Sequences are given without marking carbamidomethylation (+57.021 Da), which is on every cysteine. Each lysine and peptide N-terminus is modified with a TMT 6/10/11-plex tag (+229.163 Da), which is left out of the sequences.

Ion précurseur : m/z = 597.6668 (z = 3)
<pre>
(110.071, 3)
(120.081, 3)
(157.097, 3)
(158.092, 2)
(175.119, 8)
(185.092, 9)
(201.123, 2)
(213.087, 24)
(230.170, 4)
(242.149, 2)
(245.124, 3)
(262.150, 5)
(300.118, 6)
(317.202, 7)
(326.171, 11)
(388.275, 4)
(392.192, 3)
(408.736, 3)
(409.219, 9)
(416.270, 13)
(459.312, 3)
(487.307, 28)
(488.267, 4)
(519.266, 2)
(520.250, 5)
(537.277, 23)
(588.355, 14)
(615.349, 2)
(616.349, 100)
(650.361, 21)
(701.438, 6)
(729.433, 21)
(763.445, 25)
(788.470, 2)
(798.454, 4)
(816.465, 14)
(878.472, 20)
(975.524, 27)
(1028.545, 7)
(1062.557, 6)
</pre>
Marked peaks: 120.081 immonium F; 157.097 SP-CO internal; 158.092 y1-NH3; 175.119 y1; 185.092 SP internal; 201.123 IS internal; 213.087 PD internal; 230.170 intact tag; 242.149 IQ internal; 245.124 y2-NH3; 262.150 y2; 300.118 SPD internal; 317.202 b1; 326.171 PDL internal; 388.275 a2; 392.192 y3-NH3; 409.219 y3; 416.270 b2; 459.312 a3; 487.307 b3; 488.267 y8^2+; 519.266 y4-H2O; 520.250 y4-NH3; 537.277 y4; 588.355 a4; 616.349 b4; 650.361 y5; 701.438 a5; 729.433 b5; 763.445 y6; 788.470 a6; 798.454 b6-H2O; 816.465 b6; 878.472 y7; 975.524 y8; 1028.545 b8; 1062.557 y9
Leading candidate: SVAEISPDLIQFSR
Conf.: 99%
Other candidates: none found
Mods: only the fixed ones | Formula: C77[13C]4H132N19[15N]O25 | Error: +0.5 ppm | Taxon: Mus musculus | Residues whose order the peaks leave open: none

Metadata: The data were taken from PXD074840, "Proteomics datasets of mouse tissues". Source species: Mus musculus. Sample conditions: strain: C57BL/6N; sex: male and female mixed in TMT set. Protease: trypsin. The instrument in this experiment was Orbitrap Exploris 240; ions were fragmented by HCD.